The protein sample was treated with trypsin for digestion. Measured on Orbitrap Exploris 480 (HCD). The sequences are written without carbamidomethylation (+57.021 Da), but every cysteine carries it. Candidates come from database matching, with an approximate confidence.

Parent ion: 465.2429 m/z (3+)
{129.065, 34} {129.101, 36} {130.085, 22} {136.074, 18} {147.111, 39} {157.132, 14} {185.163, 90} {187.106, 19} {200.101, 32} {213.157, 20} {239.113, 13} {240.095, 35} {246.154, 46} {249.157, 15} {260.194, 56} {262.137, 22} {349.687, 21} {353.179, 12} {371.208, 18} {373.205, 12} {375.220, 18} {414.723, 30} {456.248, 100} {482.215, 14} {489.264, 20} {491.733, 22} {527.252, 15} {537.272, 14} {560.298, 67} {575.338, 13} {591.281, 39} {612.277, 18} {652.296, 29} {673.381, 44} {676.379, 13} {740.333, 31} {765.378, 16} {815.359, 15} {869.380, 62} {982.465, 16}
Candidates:
1) IVGAAIEQNHDAR | 99%
Molecular formula: C58H96N20O20 | Theoretical neutral mass: 1392.7110 Da | Error: -2.9 ppm | Cleavages seen: 7 of 12 | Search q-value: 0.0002 | Precursor neutral mass: 1392.707 Da
Annotated peaks:
{129.065, 34} [?] {129.101, 36} [?] {130.085, 22} [?] {136.074, 18} [?] {147.111, 39} [?] {157.132, 14} [?] {185.163, 90} [a2] {187.106, 19} [?] {200.101, 32} [GAA internal] {213.157, 20} [b2] {239.113, 13} [?] {240.095, 35} [?] {246.154, 46} [y2] {249.157, 15} [?] {260.194, 56} [?] {262.137, 22} [?] {349.687, 21} [?] {353.179, 12} [?] {371.208, 18} [?] {373.205, 12} [?] {375.220, 18} [?] {414.723, 30} [?] {456.248, 100} [?] {482.215, 14} [?] {489.264, 20} [?] {491.733, 22} [y8++] {527.252, 15} [y9++] {537.272, 14} [?] {560.298, 67} [?] {575.338, 13} [?] {591.281, 39} [y11++] {612.277, 18} [y5] {652.296, 29} [?] {673.381, 44} [?] {676.379, 13} [?] {740.333, 31} [y6] {765.378, 16} [?] {815.359, 15} [?] {869.380, 62} [y7] {982.465, 16} [y8]